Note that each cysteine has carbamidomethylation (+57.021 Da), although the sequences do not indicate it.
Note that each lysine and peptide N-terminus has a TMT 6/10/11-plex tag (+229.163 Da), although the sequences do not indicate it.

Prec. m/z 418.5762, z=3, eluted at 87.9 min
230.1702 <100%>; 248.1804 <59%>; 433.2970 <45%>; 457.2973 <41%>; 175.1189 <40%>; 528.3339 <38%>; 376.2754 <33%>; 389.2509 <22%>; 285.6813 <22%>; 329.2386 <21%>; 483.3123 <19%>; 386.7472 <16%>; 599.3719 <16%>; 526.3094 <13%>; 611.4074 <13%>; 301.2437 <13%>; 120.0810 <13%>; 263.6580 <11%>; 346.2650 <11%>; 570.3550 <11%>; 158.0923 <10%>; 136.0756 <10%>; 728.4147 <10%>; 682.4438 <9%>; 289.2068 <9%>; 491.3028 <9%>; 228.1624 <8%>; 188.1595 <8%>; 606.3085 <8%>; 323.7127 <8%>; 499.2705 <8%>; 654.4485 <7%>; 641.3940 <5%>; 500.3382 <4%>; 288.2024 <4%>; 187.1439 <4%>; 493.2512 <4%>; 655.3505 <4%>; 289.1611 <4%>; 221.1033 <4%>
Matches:
* VQAAEHTLR (0.99)
Molecular formula: C51[13C]4H93N16[15N]O16
Mass error: -1.8 ppm
Intensity explained: 50%
Bond coverage: 8 of 8
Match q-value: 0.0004
Precursor neutral mass: 1252.707 Da
Ions assigned:
ion	m/z
y1	175.12
y2	288.20
y3	389.25
y4	526.31
y4 2+	263.66
y5	655.35
b1	329.24
b2	457.30
b3	528.33
b4	599.37
b5	728.41
y1-NH3	158.09
a1	301.24
a3	500.34
cleaved tag	230.17

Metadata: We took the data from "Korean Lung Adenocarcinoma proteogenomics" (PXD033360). Taxonomy: Homo sapiens. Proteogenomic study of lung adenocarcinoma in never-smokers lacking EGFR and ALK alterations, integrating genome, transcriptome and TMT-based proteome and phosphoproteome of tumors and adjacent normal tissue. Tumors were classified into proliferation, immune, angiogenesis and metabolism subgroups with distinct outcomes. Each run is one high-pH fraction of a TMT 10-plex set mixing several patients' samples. The peptides result from digestion with trypsin. Precursors were fragmented using HCD; instrument: Q Exactive.